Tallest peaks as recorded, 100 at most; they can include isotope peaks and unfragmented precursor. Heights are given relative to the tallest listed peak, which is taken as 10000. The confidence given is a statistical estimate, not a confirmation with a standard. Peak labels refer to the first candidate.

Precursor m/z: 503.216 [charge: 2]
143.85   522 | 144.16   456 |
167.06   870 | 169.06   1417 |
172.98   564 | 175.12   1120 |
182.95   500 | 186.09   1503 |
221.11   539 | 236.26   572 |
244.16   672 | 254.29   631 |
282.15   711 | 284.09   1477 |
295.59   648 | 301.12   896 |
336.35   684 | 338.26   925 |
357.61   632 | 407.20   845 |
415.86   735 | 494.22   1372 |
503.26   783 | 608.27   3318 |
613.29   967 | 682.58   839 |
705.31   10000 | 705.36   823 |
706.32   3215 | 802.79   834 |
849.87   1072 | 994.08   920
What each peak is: 169.06 b2-NH3, 175.12 y1, 186.09 b2, 284.09 b3-NH3, 301.12 b3, 494.22 y4, 608.27 y5, 705.31 y6, 706.32 y6 isotope
Proposed peptides: {"ANDPNGMMR": 0.99}
Modified residues: none
Molecular formula: C38H64N14O14S2
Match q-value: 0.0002
Protein's organism: Candidatus Thiodictyon
Observed mass: 1004.417 Da

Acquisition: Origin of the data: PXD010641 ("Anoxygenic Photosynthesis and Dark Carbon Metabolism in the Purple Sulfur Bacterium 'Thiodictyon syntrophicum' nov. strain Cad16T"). Sample: Candidatus Thiodictyon syntrophicum str. Cad16. The protease used was trypsin. Mass spectrometer Q Exactive, fragmentation HCD.